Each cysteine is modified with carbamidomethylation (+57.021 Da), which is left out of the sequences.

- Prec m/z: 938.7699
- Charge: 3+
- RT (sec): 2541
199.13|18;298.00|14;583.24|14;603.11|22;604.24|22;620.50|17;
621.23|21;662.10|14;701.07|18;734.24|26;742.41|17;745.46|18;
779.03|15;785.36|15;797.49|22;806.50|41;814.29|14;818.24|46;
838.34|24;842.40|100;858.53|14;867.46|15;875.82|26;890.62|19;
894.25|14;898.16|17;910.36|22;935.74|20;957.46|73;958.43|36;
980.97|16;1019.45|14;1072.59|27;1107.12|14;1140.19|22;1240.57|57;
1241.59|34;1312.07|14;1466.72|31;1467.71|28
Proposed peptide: IANVNDKYTMCTYPADPDQEIDLK [tentative]
Precursor neutral mass: 2813.288 Da
Fragment matches: 745.46 y6 | 779.03 b13-H2O²⁺ | 806.50 y20³⁺ | 842.40 y7-H2O | 898.16 y15²⁺ | 957.46 y8 | 958.43 y8 13C | 1019.45 b9 | 1072.59 y9 | 1240.57 y11 | 1241.59 y11 13C

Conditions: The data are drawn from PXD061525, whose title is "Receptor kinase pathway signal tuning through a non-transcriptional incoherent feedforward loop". The sample was sourced from Arabidopsis thaliana. Experimental condition: treatment: CLE45 peptide; material: roots; dose: 20 nM; time: 3 h treatment; extract: anti-GFP immunoprecipitate, gel lane 15-250 kDa. Digestion protease: trypsin. Instrument for these spectra: Orbitrap Fusion. Expect fragment mass errors of up to 0.5 m/z.